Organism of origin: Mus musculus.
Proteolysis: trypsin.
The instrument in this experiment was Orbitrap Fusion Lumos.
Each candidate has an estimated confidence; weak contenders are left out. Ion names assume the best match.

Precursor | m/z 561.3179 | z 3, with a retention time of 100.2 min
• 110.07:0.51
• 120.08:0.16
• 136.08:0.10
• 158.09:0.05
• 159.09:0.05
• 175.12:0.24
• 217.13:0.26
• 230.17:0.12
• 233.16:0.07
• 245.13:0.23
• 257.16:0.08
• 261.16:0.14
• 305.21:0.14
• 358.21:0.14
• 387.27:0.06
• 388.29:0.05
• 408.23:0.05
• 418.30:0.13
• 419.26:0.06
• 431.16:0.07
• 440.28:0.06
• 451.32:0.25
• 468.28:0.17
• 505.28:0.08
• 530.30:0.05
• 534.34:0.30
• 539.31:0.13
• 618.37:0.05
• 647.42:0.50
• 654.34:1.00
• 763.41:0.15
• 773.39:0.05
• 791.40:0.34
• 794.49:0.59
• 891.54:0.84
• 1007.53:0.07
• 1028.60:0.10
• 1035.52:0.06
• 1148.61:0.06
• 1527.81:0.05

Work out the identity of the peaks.
* 175.12 = y1 +R
* 387.27 = y3 +LV
* 534.34 = y4 +F
* 647.42 = y5 +I
* 794.49 = y6 +F
* 891.54 = y7 +P
* 1028.60 = y8 +H
* 468.28 = b1 +[TMTpro]-Y
* 539.31 = b2 +A
* 654.34 = b3 +D
* 791.40 = b4 +H
* 1035.52 = b6 +PF
* 1148.61 = b7 +I
* 158.09 = y1-NH3
* 257.16 = y2-NH3
* 773.39 = b4-H2O
* 440.28 = a1
* 763.41 = a4
* 1007.53 = a6
* 217.13 = internal PF-CO
* 233.16 = internal FI-CO
* 245.13 = internal PF
* 261.16 = internal FI
* 358.21 = internal PFI
* 408.23 = internal FIF
* 505.28 = internal PFIF
* 618.37 = internal PFIFL
* 110.07 = imm. H
* 120.08 = imm. F
* 136.08 = imm. Y
* 305.21 = cleaved tag

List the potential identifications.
{"[TMTpro]-YADHPFIFLVR": 0.99}

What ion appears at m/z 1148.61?
The signal at m/z 1148.61 is annotated b7: the first 7 residues (YADHPFI), charge 1+.

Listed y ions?
y1, y3, y4, y5, y6, y7 and y8.

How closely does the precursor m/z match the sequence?
m/z (calc) = 561.3177; error = +0.4 ppm.